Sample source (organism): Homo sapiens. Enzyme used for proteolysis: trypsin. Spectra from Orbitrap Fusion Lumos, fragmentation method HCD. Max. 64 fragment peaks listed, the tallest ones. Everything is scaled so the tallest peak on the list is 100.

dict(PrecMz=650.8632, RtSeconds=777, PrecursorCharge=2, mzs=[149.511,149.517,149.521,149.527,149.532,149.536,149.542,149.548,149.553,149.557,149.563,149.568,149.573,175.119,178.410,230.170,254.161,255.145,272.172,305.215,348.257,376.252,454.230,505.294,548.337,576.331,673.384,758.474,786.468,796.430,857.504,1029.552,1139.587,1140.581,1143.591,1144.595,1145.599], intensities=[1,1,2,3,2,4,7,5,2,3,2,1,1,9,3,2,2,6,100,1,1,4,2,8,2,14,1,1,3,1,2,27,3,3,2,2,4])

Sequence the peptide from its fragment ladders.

Taking the precursor at m/z 650.8632 with its charge of 2+, we get a neutral mass of 1299.712 Da.

The y series is read from the C-terminus and starts from water plus a proton (19.018):
y1 175.119: +156.101 = R
y2 272.172: +97.053 = P
y? 796.430: +524.258 = an unresolved gap
The whole peptide (MH+) lies 504.29 above the last y ion, matching perhaps A + E, after taking off the terminal +304.21 (order unknown)

Take a proton (1.007) as the start and read the b series from the N-terminus:
b1 376.252: +375.245 = A with the terminal +304.21
b2 505.294: +129.042 = E
b3 576.331: +71.037 = A
b4 673.384: +97.053 = P
b5 786.468: +113.084 = L/I
b6 857.504: +71.036 = A
b8 1029.552: +172.048 = perhaps D + G (order unknown)
Subtract the last b ion from the whole peptide (MH+, less water): 253.16 = perhaps P + R (order unknown)

Partial sequence: [+304.2071]-AEAPLA{172.048}PR. I and L are not distinguished.

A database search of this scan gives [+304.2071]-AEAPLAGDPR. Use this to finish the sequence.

The gap of 172.048 is GD, calculated 172.048.
The peptide's calculated mass is 1299.711 Da.

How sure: almost certain
Fragment annotation:
175.119 → y1
254.161 → y2-H2O
255.145 → y2-NH3
272.172 → y2
305.215 → cleaved tag
348.257 → a1
376.252 → b1
454.230 → int. PLAGD
505.294 → b2
548.337 → a3
576.331 → b3
673.384 → b4
758.474 → a5
786.468 → b5
796.430 → y8
857.504 → b6
1029.552 → b8